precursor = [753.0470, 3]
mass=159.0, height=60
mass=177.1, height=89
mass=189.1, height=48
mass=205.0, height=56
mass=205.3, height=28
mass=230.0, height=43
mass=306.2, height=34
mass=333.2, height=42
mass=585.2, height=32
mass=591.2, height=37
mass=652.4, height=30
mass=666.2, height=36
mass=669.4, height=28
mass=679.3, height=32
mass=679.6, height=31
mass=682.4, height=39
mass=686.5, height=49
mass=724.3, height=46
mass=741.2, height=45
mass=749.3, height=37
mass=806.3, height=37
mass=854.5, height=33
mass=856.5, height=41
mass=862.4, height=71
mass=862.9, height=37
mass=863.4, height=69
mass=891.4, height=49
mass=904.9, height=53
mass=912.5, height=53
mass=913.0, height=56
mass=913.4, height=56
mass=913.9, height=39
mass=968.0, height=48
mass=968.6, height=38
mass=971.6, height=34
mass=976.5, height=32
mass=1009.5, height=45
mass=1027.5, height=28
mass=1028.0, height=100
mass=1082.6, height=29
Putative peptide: GFTQTFEINHLN[+0.9840]GEHVVSVK
Estimated confidence: tentative
Lower-ranked matches: GFTQTFEIN[+0.9840]HLNGEHVVSVK [doubtful]
Observed mass: 2256.119 Da
Marked peaks, taking the likeliest candidate:
* 177.1 = a2
* 205.0 = b2
* 306.2 = b3
* 333.2 = y3
* 682.4 = b6
* 724.3 = y13^2+
* 854.5 = y8
* 862.4 = y15^2+
* 912.5 = y16^2+
* 913.4 = b16^2+
* 976.5 = y17^2+
* 1027.5 = y18^2+
* 1082.6 = y10

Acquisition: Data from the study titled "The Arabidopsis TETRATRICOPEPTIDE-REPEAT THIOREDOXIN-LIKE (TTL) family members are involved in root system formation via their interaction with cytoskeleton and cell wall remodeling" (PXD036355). Sample source (organism): Arabidopsis thaliana. Recorded for this sample: material: seedlings (2-week-old); extract: anti-GFP immunoprecipitate. Digestion enzyme: trypsin. Tandem mass spectra were obtained on Orbitrap Fusion. Fragment masses are of low resolution, good to about 0.5 m/z.